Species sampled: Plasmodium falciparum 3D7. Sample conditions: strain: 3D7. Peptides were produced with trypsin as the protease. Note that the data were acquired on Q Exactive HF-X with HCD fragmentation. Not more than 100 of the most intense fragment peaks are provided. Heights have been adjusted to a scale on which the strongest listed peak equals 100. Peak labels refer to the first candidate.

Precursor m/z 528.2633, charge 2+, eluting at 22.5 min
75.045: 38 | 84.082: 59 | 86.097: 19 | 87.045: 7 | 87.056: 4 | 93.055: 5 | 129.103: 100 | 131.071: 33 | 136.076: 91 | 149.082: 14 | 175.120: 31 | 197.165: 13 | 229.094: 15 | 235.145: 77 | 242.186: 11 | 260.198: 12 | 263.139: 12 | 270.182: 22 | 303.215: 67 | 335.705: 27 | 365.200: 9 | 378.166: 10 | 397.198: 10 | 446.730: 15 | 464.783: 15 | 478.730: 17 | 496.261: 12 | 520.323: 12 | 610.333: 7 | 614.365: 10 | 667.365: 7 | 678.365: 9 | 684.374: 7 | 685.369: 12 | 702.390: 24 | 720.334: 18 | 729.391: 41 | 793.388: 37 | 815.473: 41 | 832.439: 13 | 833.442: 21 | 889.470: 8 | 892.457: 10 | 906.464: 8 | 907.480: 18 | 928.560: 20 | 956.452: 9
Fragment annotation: y_1 +R at 175.120; y_2 +K at 303.215; y_5 +M[+15.9949]ID at 678.365; y_6 +D at 793.388; y_6++ at 397.198; y_7 +Y at 956.452; y_7++ at 478.730; b_2 +VY at 263.139; b_3 +D at 378.166; y_5-CH4SO at 614.365; y_6-CH4SO at 729.391; y_6-CH4SO++ at 365.200; y_7-CH4SO at 892.457; y_7-CH4SO++ at 446.730; a_2 at 235.145; precursor-CH4SO++ at 496.261; immonium K-NH3 at 84.082; immonium L/I at 86.097; immonium Y at 136.076
Rank 1: VYDM[+15.9949]IDKR (confidence 0.99)
Molecular formula: C45H74N12O15S | Backbone bonds with an ion: 5 of 7 | Protein: RNA helicase (PF3D7_1468700, Q8IKF0) | Protein positions: 152-159 | Taxon: Plasmodium falciparum | Precursor neutral mass: 1054.512 Da